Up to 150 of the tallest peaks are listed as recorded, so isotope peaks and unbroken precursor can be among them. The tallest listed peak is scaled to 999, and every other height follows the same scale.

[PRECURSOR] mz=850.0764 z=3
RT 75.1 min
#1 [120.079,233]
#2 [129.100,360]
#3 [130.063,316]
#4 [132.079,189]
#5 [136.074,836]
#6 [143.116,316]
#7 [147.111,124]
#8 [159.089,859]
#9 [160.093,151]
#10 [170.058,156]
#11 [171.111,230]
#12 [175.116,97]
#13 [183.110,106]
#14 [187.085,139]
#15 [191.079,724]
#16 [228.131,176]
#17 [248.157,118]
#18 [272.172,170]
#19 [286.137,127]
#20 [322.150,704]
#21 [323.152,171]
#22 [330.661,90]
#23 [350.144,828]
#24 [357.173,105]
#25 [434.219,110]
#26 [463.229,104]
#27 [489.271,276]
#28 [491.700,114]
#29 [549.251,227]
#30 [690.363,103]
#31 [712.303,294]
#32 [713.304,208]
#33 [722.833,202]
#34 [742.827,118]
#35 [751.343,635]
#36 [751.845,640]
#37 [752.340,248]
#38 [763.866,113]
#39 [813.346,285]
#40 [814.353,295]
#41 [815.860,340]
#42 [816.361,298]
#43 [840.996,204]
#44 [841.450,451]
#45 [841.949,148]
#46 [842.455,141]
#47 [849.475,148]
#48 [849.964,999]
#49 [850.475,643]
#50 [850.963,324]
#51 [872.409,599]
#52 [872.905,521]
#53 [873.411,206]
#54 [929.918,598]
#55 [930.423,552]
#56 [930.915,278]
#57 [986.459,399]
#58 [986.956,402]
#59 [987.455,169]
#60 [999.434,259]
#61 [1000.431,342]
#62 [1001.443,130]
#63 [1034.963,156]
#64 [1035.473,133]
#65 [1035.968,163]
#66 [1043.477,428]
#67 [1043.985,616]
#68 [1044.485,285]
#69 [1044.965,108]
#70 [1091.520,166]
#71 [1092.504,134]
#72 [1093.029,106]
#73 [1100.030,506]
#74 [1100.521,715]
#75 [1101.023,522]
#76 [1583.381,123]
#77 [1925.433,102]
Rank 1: YWLNLDIEGPNQETDRDSNLR
P(correct): 99%
Elemental formula: C109H166N32O39 | Matched intensity: 52% | Bonds covered: 10 of 20 | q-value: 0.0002 | Observed mass: 2547.207 Da | Order not shown by the fragments: Y1-W2, P10-D17, S18-L20
Ions assigned:
136.074	imm(Y)
159.089	imm(W)
160.093	imm(W) 13C
175.116	y_1
228.131	internal LN
322.150	a_2
323.152	a_2 13C
350.144	b_2
463.229	b_3
489.271	y_4
722.833	y_12^2+
742.827	y_13-17^2+
751.343	y_13^2+
751.845	y_13^2+ 13C
815.860	y_14^2+
816.361	y_14^2+ 13C
872.409	y_15^2+
872.905	y_15^2+ 13C
873.411	y_15^2+ 13C2
929.918	y_16^2+
930.423	y_16^2+ 13C
986.459	y_17^2+
986.956	y_17^2+ 13C
987.455	y_17^2+ 13C2
1034.963	y_18-17^2+
1035.473	y_18-17^2+ 13C
1035.968	y_18-17^2+ 13C2
1043.477	y_18^2+
1043.985	y_18^2+ 13C
1044.485	y_18^2+ 13C2
1091.520	y_19-17^2+
1100.030	y_19^2+

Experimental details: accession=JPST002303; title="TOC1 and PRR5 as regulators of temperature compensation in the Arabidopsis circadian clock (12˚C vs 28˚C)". The biological material was derived from Arabidopsis thaliana. The protease here was trypsin. Fragmentation by HCD; spectra measured on Orbitrap Exploris 480.